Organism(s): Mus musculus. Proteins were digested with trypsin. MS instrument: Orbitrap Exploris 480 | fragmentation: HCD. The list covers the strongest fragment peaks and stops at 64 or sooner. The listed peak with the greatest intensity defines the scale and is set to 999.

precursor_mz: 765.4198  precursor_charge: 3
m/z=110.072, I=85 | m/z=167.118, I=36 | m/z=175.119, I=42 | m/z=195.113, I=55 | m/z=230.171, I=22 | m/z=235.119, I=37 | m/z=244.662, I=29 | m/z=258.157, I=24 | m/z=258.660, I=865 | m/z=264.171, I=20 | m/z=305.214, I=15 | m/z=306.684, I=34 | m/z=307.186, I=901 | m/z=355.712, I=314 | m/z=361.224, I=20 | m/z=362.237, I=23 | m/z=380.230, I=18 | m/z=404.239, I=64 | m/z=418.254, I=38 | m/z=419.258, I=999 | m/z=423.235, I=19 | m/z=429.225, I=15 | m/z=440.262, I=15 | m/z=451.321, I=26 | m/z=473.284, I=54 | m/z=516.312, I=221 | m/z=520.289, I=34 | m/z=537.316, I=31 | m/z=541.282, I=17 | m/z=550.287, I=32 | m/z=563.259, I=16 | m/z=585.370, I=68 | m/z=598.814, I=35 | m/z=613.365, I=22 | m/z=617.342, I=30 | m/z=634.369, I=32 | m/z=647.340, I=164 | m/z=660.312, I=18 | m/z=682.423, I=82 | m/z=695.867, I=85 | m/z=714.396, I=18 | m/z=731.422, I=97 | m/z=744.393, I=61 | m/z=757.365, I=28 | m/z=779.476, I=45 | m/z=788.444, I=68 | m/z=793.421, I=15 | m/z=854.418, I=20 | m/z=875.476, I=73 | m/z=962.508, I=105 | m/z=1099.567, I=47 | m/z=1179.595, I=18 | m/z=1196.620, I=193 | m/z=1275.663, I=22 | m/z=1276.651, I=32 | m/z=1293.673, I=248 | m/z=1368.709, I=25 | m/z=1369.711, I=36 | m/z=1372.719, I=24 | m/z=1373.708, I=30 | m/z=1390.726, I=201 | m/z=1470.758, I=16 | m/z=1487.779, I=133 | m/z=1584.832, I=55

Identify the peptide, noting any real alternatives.
(tmtpro)-GGPPPPPPPPHSSGPPPPPAR
Match probability: 99%

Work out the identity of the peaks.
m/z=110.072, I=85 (Imm-H) | m/z=167.118, I=36 (int(PP-CO)) | m/z=175.119, I=42 (y1) | m/z=195.113, I=55 (int(PP)) | m/z=230.171, I=22 (unknown) | m/z=235.119, I=37 (int(PH)) | m/z=244.662, I=29 (unknown) | m/z=258.157, I=24 (unknown) | m/z=258.660, I=865 (unknown) | m/z=264.171, I=20 (unknown) | m/z=305.214, I=15 (cleaved tag) | m/z=306.684, I=34 (unknown) | m/z=307.186, I=901 (unknown) | m/z=355.712, I=314 (unknown) | m/z=361.224, I=20 (unknown) | m/z=362.237, I=23 (b1) | m/z=380.230, I=18 (unknown) | m/z=404.239, I=64 (unknown) | m/z=418.254, I=38 (unknown) | m/z=419.258, I=999 (b2) | m/z=423.235, I=19 (y4-NH3) | m/z=429.225, I=15 (int(PPPH)) | m/z=440.262, I=15 (y4) | m/z=451.321, I=26 (unknown) | m/z=473.284, I=54 (unknown) | m/z=516.312, I=221 (b3) | m/z=520.289, I=34 (y5-NH3) | m/z=537.316, I=31 (y5) | m/z=541.282, I=17 (y11-H2O^2) | m/z=550.287, I=32 (y11^2) | m/z=563.259, I=16 (int(PPHSSG)) | m/z=585.370, I=68 (a4) | m/z=598.814, I=35 (y12^2) | m/z=613.365, I=22 (b4) | m/z=617.342, I=30 (y6-NH3) | m/z=634.369, I=32 (y6) | m/z=647.340, I=164 (y13^2) | m/z=660.312, I=18 (unknown) | m/z=682.423, I=82 (unknown) | m/z=695.867, I=85 (y14^2) | m/z=714.396, I=18 (y7-NH3) | m/z=731.422, I=97 (y7) | m/z=744.393, I=61 (y15^2) | m/z=757.365, I=28 (unknown) | m/z=779.476, I=45 (unknown) | m/z=788.444, I=68 (y8) | m/z=793.421, I=15 (unknown) | m/z=854.418, I=20 (unknown) | m/z=875.476, I=73 (y9) | m/z=962.508, I=105 (y10) | m/z=1099.567, I=47 (y11) | m/z=1179.595, I=18 (y12-NH3) | m/z=1196.620, I=193 (y12) | m/z=1275.663, I=22 (y13-H2O) | m/z=1276.651, I=32 (y13-NH3) | m/z=1293.673, I=248 (y13) | m/z=1368.709, I=25 (unknown) | m/z=1369.711, I=36 (unknown) | m/z=1372.719, I=24 (y14-H2O) | m/z=1373.708, I=30 (y14-NH3) | m/z=1390.726, I=201 (y14) | m/z=1470.758, I=16 (y15-NH3) | m/z=1487.779, I=133 (y15) | m/z=1584.832, I=55 (y16)

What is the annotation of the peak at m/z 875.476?
m/z 875.476 is assigned as y9, that is, the last 9 residues (SGPPPPPAR), charge 1+.

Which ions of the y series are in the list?
y1, y4, y5, y6, y7, y8, y9, y10, y11, y12, y13, y14, y15 and y16.

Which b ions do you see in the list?
b1, b2, b3 and b4.